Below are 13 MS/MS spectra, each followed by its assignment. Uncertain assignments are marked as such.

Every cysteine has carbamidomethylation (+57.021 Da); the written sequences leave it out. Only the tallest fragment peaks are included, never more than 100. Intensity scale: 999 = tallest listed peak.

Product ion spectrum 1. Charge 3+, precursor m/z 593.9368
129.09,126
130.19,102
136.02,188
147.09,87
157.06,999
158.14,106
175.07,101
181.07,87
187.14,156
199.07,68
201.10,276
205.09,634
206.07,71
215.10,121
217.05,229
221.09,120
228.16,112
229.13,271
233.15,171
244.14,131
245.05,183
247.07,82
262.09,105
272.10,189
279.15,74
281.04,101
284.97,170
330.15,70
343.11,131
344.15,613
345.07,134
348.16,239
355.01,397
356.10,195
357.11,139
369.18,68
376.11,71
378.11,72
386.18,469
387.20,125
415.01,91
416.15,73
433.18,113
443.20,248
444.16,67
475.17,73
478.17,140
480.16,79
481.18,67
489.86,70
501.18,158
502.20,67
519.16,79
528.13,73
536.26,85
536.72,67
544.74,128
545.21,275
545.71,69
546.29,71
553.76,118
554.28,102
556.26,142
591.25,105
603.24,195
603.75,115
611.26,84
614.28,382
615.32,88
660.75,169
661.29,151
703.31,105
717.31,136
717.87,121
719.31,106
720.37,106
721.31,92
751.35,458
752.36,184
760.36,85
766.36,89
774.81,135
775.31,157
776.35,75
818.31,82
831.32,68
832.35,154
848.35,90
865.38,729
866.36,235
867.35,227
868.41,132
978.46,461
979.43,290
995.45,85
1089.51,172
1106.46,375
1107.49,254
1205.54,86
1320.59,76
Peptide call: DEVDYYKFELSEDK
Confidence: firm
Calculated mass: 1778.7887 Da | Share of listed intensity explained: 14%
What each peak is: 129.09 y1-H2O, 136.02 Imm-Y, 147.09 y1, 217.05 a2, 244.14 y2-H2O, 245.05 b2, 262.09 y2, 344.15 b3, 478.17 y4, 591.25 y5, 661.29 y10++, 703.31 y6-NH3, 719.31 y11++, 995.45 y8

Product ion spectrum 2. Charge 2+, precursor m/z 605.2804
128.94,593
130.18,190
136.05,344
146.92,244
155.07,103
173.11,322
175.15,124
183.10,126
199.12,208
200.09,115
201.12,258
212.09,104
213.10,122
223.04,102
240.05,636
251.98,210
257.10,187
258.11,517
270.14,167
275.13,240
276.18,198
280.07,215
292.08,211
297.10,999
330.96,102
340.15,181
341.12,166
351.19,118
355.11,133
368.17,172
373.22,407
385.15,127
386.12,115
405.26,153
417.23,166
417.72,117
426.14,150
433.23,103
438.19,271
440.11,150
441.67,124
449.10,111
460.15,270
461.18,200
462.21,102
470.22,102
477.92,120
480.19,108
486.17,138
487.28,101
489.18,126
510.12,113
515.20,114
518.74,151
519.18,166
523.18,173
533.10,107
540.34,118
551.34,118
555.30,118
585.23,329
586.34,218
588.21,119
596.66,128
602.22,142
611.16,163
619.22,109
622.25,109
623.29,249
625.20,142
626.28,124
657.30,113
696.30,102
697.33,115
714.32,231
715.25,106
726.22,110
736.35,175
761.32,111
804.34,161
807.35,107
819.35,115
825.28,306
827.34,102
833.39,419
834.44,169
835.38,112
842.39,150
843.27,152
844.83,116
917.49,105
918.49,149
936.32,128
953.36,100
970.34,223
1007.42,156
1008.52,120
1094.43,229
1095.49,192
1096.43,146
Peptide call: (pyro)-QQGAQEFYQK
Confidence: firm
Calculated mass: 1208.5462 Da | Share of listed intensity explained: 31% | Protein match: Orotate phosphoribosyltransferase (pyrE, Q112A1) | Location: 172-181
What each peak is: 136.05 Imm-Y, 212.09 a2, 223.04 b2-NH3, 240.05 b2, 257.10 y2-H2O, 258.11 y2-NH3, 275.13 y2, 280.07 b3-NH3, 297.10 b3, 340.15 a4, 351.19 b4-NH3, 368.17 b4, 438.19 y3, 585.23 y4, 625.20 b6, 696.30 y5-H2O, 697.33 y5-NH3, 714.32 y5, 715.25 y5 isotope, 842.39 y6, 953.36 y8-NH3, 970.34 y8

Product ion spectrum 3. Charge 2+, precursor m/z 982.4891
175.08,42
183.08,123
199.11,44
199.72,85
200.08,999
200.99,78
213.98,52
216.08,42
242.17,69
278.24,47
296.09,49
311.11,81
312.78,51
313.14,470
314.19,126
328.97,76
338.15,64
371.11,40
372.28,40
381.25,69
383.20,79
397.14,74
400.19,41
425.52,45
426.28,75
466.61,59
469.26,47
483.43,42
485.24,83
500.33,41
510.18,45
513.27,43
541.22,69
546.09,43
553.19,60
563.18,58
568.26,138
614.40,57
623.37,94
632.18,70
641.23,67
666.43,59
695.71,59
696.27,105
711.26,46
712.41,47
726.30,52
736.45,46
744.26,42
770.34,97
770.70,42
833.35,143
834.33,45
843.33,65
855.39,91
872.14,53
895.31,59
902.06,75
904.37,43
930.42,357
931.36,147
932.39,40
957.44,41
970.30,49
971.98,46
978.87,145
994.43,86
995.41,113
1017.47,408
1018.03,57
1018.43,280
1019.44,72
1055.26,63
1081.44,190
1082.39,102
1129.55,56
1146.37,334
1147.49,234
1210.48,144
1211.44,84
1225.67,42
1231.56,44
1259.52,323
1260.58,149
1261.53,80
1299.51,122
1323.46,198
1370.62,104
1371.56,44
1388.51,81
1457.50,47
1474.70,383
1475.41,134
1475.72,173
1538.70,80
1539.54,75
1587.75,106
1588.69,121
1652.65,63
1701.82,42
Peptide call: AQIISQLESPHQM(ox)FYR
Confidence: firm
Calculated mass: 1962.9622 Da | Share of listed intensity explained: 32% | Protein match: Uncharacterized protein (Tery_4593, Q10W05) | Location: 149-164
What each peak is: 175.08 y1, 183.08 b2-NH3, 200.08 b2, 296.09 b3-NH3, 313.14 b3, 338.15 y2, 426.28 b4, 485.24 y3, 513.27 b5, 541.22 y8++, 623.37 b6-H2O, 632.18 y4, 641.23 b6, 736.45 b7-H2O, 770.34 y12++, 994.43 y7, 1081.44 y8, 1082.39 y8 isotope, 1210.48 y9, 1211.44 y9 isotope, 1323.46 y10, 1538.70 y12, 1539.54 y12 isotope

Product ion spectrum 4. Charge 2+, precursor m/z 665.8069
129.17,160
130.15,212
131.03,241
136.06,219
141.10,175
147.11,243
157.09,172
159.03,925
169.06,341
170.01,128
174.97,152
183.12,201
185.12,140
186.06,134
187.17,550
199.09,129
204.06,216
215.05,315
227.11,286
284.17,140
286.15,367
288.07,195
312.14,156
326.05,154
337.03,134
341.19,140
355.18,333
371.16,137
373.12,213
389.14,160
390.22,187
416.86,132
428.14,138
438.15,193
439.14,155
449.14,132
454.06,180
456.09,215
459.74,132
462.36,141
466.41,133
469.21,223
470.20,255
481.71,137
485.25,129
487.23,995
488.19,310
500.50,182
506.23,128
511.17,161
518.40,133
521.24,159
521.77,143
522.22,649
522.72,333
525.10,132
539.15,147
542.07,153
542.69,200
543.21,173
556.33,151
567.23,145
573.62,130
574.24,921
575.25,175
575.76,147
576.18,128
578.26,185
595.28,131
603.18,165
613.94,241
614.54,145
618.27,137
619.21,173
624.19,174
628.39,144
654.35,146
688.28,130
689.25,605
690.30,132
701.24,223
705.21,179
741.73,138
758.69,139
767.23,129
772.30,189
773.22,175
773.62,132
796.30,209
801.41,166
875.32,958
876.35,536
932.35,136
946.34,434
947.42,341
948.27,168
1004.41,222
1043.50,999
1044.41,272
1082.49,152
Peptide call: TGEPAWDSPWGK
Confidence: firm
Calculated mass: 1329.5990 Da | Share of listed intensity explained: 41% | Protein match: Cysteine--tRNA ligase (cysS, Q10XJ9) | Location: 195-206
What each peak is: 131.03 a2, 141.10 b2-H2O, 147.11 y1, 204.06 y2, 288.07 b3, 373.12 y3-NH3, 390.22 y3, 428.14 a5, 438.15 b5-H2O, 456.09 b5, 469.21 y4-H2O, 470.20 y4-NH3, 487.23 y4, 488.19 y4 isotope, 522.22 y9++, 574.24 y5, 575.25 y5 isotope, 624.19 b6-H2O, 689.25 y6, 690.30 y6 isotope, 875.32 y7, 876.35 y7 isotope, 946.34 y8, 1043.50 y9, 1044.41 y9 isotope

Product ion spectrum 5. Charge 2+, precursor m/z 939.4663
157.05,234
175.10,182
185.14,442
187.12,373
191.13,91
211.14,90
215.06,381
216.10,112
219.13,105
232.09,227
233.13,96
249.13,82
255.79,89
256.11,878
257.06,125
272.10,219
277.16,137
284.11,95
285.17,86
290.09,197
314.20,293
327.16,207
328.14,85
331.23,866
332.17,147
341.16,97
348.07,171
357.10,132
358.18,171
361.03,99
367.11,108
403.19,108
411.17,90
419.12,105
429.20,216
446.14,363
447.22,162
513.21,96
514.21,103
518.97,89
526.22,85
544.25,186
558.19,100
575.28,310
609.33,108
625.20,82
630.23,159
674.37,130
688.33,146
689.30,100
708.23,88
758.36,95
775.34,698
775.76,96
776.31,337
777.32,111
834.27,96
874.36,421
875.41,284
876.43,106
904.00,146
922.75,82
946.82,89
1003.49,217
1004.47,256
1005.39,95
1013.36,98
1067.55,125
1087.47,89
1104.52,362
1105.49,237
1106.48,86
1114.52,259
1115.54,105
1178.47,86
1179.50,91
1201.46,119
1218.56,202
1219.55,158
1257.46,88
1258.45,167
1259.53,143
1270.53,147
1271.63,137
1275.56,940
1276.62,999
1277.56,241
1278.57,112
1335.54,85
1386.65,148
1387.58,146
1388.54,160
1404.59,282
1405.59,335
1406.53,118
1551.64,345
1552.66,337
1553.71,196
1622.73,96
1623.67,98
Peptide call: ALAAFEGNTEVSLEDVGR
Confidence: firm
Calculated mass: 1876.9167 Da | Share of listed intensity explained: 49% | Protein match: Mg-protoporphyrin IX chelatase (Tery_3622, Q10YI2) | Location: 349-366
What each peak is: 157.05 a2 or y1-H2O, 175.10 y1, 185.14 b2, 215.06 y2-NH3, 232.09 y2, 256.11 b3, 327.16 b4, 331.23 y3, 429.20 y4-NH3, 446.14 y4, 558.19 y5-NH3, 575.28 y5, 688.33 y6, 758.36 y7-NH3, 775.34 y7, 874.36 y8, 904.00 y17++, 1003.49 y9, 1004.47 b10, 1005.39 b10 isotope, 1087.47 y10-NH3, 1104.52 y10, 1105.49 y10 isotope, 1218.56 y11, 1219.55 y11 isotope, 1275.56 y12, 1386.65 y13-H2O, 1404.59 y13, 1551.64 y14, 1552.66 y14 isotope, 1622.73 y15, 1623.67 y15 isotope

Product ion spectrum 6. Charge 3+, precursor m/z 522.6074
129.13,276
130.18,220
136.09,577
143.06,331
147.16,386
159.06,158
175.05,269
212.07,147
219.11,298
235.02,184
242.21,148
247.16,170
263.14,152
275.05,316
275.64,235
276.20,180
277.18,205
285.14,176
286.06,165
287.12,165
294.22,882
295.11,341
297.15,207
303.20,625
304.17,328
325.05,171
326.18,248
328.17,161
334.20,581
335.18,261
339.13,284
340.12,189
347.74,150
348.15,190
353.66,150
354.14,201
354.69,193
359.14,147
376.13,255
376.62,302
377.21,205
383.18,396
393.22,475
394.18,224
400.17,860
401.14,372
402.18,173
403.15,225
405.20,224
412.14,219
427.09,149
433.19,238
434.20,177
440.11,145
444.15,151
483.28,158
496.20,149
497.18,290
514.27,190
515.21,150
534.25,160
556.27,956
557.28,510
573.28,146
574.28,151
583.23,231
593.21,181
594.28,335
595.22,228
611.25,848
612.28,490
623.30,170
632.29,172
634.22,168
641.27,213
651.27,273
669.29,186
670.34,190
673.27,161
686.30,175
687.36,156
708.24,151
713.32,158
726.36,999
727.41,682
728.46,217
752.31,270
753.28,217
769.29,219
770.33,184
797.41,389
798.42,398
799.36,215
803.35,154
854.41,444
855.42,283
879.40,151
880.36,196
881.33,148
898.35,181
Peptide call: QRDPNTGAGIYVFK
Confidence: firm
Calculated mass: 1564.7998 Da | Share of listed intensity explained: 34% | Protein match: Uncharacterized AAA domain-containing protein ycf46 (Tery_1047, Q117A5) | Location: 78-91
What each peak is: 136.09 Imm-Y, 143.06 b2++, 147.16 y1, 285.14 b2, 294.22 y2, 383.18 b3-NH3, 393.22 y3, 400.17 b3, 497.18 b4, 556.27 y4, 593.21 b5-H2O, 594.28 b5-NH3, 611.25 b5, 641.27 y12++, 669.29 y5, 726.36 y6, 769.29 b7, 797.41 y7, 854.41 y8, 855.42 y8 isotope

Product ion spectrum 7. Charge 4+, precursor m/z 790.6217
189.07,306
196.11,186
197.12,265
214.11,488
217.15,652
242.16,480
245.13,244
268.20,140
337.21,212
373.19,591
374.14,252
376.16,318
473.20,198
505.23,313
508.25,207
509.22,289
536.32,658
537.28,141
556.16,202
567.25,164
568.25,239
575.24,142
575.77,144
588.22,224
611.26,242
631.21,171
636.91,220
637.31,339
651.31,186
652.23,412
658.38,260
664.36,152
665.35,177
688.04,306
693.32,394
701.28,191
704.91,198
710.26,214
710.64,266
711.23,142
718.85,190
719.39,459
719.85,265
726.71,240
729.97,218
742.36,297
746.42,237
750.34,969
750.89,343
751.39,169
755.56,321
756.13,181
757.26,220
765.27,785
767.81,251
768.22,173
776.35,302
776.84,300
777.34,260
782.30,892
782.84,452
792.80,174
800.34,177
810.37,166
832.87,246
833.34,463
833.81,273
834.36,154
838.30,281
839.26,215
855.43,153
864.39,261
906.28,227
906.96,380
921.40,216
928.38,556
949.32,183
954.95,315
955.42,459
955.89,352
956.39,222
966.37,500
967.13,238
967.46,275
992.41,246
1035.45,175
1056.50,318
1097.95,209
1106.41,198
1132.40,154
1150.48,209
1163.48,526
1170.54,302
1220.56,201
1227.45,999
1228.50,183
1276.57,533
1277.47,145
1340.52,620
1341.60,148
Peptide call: SEIENHQQPSTPFLDSEANNEQKYPTR
Confidence: firm
Calculated mass: 3158.4541 Da | Share of listed intensity explained: 23% | Protein match: Mannose-6-phosphate isomerase, type II (Tery_4760, Q10VL0) | Location: 2-28
What each peak is: 189.07 a2, 217.15 b2, 373.19 y3, 536.32 y4, 537.28 y4 isotope, 575.77 b10++ or y9++, 637.31 y16+++, 664.36 y5, 710.26 b6, 718.85 y12++, 776.35 y13++, 833.34 y14++, 838.30 b7, 906.28 b16++ or y15++, 921.40 y7, 949.32 b8-NH3, 955.42 y16++, 966.37 b8, 1035.45 y8, 1097.95 y19++, 1132.40 b10-H2O or y9-NH3, 1150.48 b10, 1220.56 y10

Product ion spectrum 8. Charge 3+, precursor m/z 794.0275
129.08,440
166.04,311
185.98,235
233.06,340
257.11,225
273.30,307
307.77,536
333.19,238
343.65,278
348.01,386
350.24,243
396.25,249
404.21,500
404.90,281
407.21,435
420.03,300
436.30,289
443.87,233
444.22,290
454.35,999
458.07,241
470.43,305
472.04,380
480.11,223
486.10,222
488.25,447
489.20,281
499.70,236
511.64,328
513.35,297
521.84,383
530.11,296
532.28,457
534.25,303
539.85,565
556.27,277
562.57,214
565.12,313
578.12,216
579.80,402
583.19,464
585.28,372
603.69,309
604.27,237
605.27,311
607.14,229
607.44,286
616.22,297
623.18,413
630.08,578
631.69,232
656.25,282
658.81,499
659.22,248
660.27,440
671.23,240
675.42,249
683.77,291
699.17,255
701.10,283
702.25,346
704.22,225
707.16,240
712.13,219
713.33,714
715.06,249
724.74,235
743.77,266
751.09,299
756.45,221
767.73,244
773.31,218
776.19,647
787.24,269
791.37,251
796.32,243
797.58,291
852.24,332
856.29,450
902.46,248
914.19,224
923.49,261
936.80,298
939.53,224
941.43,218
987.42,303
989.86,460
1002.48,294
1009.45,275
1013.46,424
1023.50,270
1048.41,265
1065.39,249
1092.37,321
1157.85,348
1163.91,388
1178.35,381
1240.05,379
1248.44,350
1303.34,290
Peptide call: DM(ox)SGQAATELTAYLDYVINAMS
Confidence: tentative
What each peak is: 350.24 b3, 407.21 b4, 659.22 b7-H2O, 797.58 y7, 923.49 b17++, 1002.48 b10-H2O

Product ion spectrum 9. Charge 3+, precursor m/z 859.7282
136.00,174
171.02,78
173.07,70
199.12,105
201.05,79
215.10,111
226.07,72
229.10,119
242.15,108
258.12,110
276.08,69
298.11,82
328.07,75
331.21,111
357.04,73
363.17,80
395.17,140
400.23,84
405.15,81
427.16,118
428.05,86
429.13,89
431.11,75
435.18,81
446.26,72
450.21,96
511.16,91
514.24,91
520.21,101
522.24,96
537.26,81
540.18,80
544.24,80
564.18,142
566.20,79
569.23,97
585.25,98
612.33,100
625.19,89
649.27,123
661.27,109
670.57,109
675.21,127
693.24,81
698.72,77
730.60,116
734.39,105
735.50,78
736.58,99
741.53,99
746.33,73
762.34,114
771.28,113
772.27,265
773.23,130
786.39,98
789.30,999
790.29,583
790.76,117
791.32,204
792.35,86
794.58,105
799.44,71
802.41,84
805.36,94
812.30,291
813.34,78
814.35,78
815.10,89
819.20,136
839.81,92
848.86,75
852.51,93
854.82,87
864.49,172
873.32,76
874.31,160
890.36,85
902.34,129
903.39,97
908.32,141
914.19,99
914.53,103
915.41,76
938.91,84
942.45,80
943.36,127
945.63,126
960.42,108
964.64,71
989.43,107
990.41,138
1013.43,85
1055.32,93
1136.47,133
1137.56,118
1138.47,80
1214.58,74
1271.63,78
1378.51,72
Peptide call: NNSFNTETYQEIFSLPQNSSEK
Confidence: firm
Calculated mass: 2576.1667 Da | Share of listed intensity explained: 34% | Protein match: Metallophosphoesterase (Tery_0082, Q11A84) | Location: 309-330
What each peak is: 136.00 Imm-Y, 201.05 a2, 229.10 b2, 258.12 y2-H2O, 276.08 y2, 363.17 y3, 450.21 y4, 564.18 y5, 625.19 y11++, 675.21 y6-NH3, 771.28 y7-H2O, 772.27 y7-NH3, 773.23 y7-NH3 isotope, 789.30 y7, 790.29 y7 isotope, 902.34 y8, 908.32 b8, 943.36 b16++, 989.43 y9, 1136.47 y10, 1137.56 y10 isotope, 1378.51 y12

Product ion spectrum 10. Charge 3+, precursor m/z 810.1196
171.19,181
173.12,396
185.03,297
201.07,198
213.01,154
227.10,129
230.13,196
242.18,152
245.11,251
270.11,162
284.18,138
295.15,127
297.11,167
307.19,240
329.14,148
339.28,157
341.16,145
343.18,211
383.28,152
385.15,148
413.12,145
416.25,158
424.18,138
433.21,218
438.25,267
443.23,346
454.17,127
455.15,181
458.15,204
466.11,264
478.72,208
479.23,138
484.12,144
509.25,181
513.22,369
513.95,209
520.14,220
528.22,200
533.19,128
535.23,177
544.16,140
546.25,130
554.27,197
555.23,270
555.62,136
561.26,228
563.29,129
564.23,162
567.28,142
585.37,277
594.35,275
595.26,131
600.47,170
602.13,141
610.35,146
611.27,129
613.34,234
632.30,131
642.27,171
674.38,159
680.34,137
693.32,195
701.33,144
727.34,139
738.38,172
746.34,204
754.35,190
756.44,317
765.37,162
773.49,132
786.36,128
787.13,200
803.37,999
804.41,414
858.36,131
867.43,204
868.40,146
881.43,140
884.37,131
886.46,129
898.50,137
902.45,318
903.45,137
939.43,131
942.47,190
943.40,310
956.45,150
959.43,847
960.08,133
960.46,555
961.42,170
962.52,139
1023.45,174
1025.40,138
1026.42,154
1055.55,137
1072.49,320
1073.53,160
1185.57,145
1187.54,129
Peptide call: TVQTTVAALASTVLLGVGNAQANTK
Confidence: firm
Calculated mass: 2427.3333 Da | Share of listed intensity explained: 36% | Protein match: Uncharacterized protein (Tery_4367, Q10WL5) | Location: 16-40
What each peak is: 173.12 a2, 201.07 b2, 230.13 y2-H2O, 329.14 b3, 413.12 b4-NH3, 433.21 y4, 443.23 b9++, 513.22 b5-H2O, 561.26 y5, 632.30 y6, 693.32 y14++, 701.33 b7, 746.34 y7, 754.35 b8-H2O, 786.36 y8-NH3, 803.37 y8, 804.41 y8 isotope, 867.43 b9-H2O, 902.45 y9, 903.45 y9 isotope, 942.47 y10-NH3, 956.45 b10, 959.43 y10, 1055.55 y11-NH3, 1072.49 y11, 1073.53 y11 isotope, 1185.57 y12

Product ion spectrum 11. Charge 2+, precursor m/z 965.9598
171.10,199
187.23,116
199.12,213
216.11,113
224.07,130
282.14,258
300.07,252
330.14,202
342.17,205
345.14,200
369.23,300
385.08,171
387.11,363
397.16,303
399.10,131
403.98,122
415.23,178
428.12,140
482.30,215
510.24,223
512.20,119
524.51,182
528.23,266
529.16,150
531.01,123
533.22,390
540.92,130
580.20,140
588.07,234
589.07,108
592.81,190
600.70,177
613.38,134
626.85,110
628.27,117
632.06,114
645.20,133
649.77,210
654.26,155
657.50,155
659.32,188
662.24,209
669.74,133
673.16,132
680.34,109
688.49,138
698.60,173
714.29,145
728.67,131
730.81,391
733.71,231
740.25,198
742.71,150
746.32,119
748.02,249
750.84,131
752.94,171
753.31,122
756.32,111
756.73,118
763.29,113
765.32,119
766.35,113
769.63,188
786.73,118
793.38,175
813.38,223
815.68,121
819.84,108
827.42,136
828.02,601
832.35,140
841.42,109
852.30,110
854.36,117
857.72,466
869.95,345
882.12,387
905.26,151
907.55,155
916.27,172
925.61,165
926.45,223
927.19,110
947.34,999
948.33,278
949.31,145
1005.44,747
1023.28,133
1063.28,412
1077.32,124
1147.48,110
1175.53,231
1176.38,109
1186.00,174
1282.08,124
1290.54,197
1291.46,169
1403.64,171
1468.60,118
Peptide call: IDPTTIDLDPSTEEQEK
Confidence: firm
Calculated mass: 1929.9055 Da | Share of listed intensity explained: 24% | Protein match: Hemolysin-type calcium-binding region (Tery_3470, Q10YW4)
What each peak is: 387.11 y3-NH3, 399.10 a4, 510.24 b5-H2O, 528.23 b5, 533.22 y4, 613.38 a6, 645.20 y5-NH3, 662.24 y5, 746.32 y6-NH3, 752.94 y13++, 756.32 b7, 763.29 y6, 832.35 y7-H2O, 947.34 y8, 948.33 y8 isotope, 1175.53 y10, 1176.38 y10 isotope, 1290.54 y11, 1291.46 y11 isotope, 1403.64 y12

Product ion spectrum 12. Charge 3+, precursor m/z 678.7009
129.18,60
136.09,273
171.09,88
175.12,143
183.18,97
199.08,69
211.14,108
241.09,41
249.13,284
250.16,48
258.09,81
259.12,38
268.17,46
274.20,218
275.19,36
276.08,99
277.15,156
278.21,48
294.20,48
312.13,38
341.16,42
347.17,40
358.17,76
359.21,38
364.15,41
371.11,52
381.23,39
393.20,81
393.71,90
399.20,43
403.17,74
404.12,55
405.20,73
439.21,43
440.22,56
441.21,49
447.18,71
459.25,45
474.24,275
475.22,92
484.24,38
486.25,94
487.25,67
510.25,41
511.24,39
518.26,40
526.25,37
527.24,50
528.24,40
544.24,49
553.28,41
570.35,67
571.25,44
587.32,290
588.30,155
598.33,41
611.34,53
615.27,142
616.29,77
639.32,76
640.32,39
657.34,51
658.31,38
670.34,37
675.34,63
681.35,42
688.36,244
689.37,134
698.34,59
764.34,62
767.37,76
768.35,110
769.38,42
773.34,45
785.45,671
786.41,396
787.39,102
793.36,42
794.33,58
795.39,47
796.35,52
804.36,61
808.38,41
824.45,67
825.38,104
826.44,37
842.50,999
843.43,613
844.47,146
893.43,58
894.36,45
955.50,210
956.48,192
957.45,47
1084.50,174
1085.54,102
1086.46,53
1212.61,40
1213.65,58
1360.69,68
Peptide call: YLSTPLFQELGPTLAEVR
Confidence: firm
Calculated mass: 2033.0833 Da | Share of listed intensity explained: 60% | Protein match: Cysteine synthase (Tery_1235, Q116I9) | Location: 303-320
What each peak is: 136.09 Imm-Y, 175.12 y1, 249.13 a2, 274.20 y2, 277.15 b2, 294.20 y5++, 364.15 b3, 393.71 y7++, 403.17 y3, 447.18 b4-H2O, 474.24 y4, 475.22 y4 isotope, 544.24 b5-H2O, 570.35 y5-NH3, 587.32 y5, 657.34 b6-H2O, 670.34 y6-H2O, 675.34 b6, 688.36 y6, 689.37 y6 isotope, 768.35 y7-NH3, 769.38 y7-NH3 isotope, 785.45 y7, 786.41 y7 isotope, 824.45 y8-H2O, 825.38 y8-NH3, 826.44 y8-NH3 isotope, 842.50 y8, 843.43 y8 isotope, 955.50 y9, 1084.50 y10, 1085.54 y10 isotope, 1212.61 y11

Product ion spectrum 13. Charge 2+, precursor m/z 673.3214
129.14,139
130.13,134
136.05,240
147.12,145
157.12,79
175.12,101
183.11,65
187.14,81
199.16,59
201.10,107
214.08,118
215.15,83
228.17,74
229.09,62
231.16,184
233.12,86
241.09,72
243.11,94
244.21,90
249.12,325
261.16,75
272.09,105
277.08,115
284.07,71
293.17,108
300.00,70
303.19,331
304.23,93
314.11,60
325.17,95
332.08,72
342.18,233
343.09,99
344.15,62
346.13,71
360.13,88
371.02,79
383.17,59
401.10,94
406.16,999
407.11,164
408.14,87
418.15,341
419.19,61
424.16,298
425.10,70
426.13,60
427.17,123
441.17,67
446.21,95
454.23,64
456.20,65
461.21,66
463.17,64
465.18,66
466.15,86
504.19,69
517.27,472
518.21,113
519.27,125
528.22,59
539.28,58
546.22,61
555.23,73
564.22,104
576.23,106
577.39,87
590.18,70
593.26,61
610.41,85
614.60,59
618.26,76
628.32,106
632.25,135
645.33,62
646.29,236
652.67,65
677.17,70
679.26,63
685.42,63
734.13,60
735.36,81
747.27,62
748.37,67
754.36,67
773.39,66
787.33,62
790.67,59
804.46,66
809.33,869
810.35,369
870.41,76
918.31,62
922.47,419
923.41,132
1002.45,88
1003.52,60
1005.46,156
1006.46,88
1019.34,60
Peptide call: EFM(ox)IYEVDGVK
Confidence: firm
Calculated mass: 1344.6272 Da | Share of listed intensity explained: 49%
What each peak is: 129.14 y1-H2O, 136.05 Imm-Y, 147.12 y1, 228.17 y2-H2O, 249.12 a2, 277.08 b2, 303.19 y3, 406.16 b3-H2O, 407.11 b3-H2O isotope, 418.15 y4, 419.19 y4 isotope, 424.16 b3, 425.10 b3 isotope, 517.27 y5, 518.21 y5 isotope, 519.27 b4-H2O, 628.32 y6-H2O, 646.29 y6, 809.33 y7, 810.35 y7 isotope, 922.47 y8, 923.41 y8 isotope

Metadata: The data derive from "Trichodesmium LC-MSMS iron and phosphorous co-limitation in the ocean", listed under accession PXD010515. Biological source: Trichodesmium erythraeum IMS101. Digestion was done with trypsin. Instrument of acquisition: Orbitrap Fusion. Fragment m/z values are accurate only to about 0.5.